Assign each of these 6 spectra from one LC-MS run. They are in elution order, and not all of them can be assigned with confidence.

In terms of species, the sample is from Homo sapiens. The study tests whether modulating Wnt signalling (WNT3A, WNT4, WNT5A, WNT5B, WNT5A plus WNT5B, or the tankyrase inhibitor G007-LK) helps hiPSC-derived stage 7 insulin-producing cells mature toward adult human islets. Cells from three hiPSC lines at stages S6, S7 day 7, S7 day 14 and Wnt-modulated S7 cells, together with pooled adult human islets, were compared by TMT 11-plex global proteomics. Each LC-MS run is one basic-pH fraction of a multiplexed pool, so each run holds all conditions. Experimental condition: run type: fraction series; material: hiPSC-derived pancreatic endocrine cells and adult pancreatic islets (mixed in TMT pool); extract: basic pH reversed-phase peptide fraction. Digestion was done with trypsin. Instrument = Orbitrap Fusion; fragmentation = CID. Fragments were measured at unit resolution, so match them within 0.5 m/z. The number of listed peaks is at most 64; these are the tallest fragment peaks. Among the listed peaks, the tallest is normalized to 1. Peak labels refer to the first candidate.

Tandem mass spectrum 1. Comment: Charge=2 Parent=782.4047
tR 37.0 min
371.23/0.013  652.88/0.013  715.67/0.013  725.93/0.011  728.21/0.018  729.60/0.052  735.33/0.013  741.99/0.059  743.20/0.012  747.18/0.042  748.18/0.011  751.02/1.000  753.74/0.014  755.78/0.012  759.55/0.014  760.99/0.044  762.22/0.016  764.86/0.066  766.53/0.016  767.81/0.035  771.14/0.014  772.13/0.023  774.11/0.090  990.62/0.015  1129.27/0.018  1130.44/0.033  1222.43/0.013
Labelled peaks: -
Likeliest peptide: [TMT6plex]-INSVEQNDM[Oxidation]LR 60%

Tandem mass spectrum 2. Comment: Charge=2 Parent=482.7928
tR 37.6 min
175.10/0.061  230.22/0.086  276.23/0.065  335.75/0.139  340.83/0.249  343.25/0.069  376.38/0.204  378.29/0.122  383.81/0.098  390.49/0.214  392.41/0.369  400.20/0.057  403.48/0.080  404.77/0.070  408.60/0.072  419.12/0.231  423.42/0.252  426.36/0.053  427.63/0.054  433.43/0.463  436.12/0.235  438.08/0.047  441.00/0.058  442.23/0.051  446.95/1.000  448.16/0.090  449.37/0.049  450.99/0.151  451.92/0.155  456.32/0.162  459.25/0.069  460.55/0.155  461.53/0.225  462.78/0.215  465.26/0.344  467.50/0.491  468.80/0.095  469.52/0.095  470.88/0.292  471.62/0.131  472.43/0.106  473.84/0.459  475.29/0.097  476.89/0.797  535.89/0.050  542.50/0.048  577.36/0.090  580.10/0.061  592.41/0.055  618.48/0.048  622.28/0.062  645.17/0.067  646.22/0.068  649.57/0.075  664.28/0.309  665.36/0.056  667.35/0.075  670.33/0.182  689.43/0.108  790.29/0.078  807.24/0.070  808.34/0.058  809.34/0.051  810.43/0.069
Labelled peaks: 175.10: y1+; 276.23: y2+; 423.42: y3+; 343.25: b1+; 471.62: b3+; 542.50: b4+; 689.43: b5+; 473.84: prec-H2O++
Likeliest peptide: [TMT6plex]-IGAAFTR 95%

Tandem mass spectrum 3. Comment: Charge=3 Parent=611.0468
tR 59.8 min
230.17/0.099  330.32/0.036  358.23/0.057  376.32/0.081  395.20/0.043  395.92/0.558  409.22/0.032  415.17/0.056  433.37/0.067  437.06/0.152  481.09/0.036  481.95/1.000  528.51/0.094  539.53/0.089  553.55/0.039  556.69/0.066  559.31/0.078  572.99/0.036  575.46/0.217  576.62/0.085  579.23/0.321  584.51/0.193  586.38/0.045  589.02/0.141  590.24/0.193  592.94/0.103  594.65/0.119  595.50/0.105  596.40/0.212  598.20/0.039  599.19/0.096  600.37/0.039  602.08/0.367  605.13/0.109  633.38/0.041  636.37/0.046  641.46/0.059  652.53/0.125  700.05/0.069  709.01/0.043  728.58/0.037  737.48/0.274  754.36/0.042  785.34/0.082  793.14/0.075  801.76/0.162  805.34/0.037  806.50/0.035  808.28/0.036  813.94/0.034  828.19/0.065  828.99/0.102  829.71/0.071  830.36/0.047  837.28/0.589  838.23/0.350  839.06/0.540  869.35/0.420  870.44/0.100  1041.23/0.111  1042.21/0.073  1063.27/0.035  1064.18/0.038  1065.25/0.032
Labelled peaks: 376.32: y1+; 433.37: y2+; 395.92: y3++; 481.95: y5++; 539.53: y6++; 652.53: y8++; 709.01: y9++; 737.48: y10++; 415.17: b2+; 528.51: b3+; 641.46: b4+; 754.36: b5+; 869.35: b6+; 330.32: a1+; 605.13: prec-H2O+++; 870.44: b6+ M+1
Likeliest peptide: [TMT6plex]-QGILLDGDK[TMT6plex]GK[TMT6plex] 99%

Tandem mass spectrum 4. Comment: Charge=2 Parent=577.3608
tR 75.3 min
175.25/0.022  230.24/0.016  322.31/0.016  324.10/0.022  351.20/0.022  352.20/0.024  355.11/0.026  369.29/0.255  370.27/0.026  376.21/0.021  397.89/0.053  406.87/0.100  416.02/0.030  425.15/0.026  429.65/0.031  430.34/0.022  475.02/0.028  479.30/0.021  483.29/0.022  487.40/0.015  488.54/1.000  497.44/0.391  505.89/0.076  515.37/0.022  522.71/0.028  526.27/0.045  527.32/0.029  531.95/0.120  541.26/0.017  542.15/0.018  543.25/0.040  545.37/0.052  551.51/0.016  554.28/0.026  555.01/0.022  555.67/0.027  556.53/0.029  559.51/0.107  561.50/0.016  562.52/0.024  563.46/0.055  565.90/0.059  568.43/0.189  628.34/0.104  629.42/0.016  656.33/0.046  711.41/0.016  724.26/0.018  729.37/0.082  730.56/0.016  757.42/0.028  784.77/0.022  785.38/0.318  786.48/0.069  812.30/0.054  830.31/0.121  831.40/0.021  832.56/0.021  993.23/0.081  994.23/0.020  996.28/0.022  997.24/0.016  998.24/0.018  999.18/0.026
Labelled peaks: 369.29: y3+; 430.34: b2+; 543.25: b3+; 656.33: b4+; 785.38: b5+; 351.20: y3-H2O+; 352.20: y3-NH3+; 515.37: a3+; 628.34: a4+; 757.42: a5+; 568.43: prec-H2O++; 370.27: y3+ M+1; 786.48: b5+ M+1
Likeliest peptide: [TMT6plex]-SLLLEPPR 95%

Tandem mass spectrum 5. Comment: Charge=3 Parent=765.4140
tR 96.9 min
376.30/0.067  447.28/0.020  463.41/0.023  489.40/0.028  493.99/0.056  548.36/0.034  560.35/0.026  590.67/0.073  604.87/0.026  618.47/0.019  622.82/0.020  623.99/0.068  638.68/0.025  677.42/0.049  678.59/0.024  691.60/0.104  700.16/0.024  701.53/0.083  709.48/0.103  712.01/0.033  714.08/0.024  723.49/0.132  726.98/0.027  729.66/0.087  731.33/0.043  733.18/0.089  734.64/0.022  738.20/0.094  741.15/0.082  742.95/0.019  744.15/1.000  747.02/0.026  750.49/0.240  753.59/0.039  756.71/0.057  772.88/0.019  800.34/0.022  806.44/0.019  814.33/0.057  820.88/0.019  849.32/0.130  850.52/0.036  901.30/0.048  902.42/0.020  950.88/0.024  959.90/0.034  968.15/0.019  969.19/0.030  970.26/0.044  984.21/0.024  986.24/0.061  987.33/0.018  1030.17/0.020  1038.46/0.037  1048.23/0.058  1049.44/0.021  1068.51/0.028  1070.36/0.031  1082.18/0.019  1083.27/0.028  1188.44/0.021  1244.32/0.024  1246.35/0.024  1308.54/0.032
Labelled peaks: 489.40: y2+; 750.49: y4+; 849.32: y5+; 623.99: y8++; 741.15: y10++; 701.53: b4+; 814.33: b5+; 901.30: b6+; 1308.54: b9+; 723.49: b10++; 733.18: y4-NH3+; 902.42: b6+ M+1
Likeliest peptide: [TMT6plex]-EQTLISM[Oxidation]PYHVC[Carbamidomethyl]TLK[TMT6plex] 99%

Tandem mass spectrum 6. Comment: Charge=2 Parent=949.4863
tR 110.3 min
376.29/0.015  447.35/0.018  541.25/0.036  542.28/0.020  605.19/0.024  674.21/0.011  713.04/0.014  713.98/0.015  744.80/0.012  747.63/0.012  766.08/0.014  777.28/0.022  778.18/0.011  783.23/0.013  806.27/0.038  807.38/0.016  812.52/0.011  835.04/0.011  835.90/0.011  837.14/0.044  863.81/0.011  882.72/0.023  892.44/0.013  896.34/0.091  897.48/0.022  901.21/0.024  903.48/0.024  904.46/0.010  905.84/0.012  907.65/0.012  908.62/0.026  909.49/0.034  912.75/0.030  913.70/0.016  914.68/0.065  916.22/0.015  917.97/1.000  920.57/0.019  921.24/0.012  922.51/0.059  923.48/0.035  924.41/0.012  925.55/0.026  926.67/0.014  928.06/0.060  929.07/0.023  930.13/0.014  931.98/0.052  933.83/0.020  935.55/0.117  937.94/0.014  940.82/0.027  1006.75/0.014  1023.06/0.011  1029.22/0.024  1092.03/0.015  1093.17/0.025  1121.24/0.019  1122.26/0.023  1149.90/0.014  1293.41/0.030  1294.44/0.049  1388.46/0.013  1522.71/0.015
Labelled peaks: 806.27: y5+; 1293.41: y10+; 605.19: b3+; 777.28: b5+; 903.48: y6-H2O+; 1294.44: a10+; 778.18: b5+ M+1; 807.38: y5+ M+1; 904.46: y6-H2O+ M+1
Likeliest peptide: [TMT6plex]-M[Oxidation]LDGDVTDMVEAK[TMT6plex] 90%